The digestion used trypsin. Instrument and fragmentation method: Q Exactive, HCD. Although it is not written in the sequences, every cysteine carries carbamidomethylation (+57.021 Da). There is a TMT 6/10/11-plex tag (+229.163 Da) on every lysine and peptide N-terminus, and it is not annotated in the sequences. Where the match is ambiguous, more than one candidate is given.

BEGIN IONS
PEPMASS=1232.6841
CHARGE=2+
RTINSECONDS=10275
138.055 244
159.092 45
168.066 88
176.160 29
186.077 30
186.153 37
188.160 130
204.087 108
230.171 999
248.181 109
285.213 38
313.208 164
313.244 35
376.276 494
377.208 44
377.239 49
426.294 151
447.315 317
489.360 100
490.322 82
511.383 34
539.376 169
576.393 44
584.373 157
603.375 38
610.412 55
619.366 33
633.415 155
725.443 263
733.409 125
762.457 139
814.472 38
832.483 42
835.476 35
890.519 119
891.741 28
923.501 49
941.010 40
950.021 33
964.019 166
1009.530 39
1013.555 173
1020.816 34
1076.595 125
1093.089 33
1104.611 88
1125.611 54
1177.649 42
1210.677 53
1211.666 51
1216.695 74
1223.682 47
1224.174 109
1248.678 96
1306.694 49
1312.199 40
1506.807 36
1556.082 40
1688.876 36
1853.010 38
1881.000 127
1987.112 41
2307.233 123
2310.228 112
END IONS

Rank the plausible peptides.
- FLENVIRDAVTYTEHAK (prob. 99%)

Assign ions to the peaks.
intact tag = 230.171 | y1+ = 376.276 | b1+ = 377.239 | y2+ = 447.315 | b2+ = 490.322 | y3+ = 584.373 | b3+ = 619.366 | b4+ = 733.409 | y5+ = 814.472 | b5+ = 832.483 | y14++ = 923.501 | b14++ = 941.010 | b15++ = 1009.530 | y8+ = 1177.649 | b8+ = 1216.695 | parent-H2O++ = 1223.682 | parent-NH3++ = 1224.174 | y9+ = 1248.678 | a14+ = 1853.010 | b14+ = 1881.000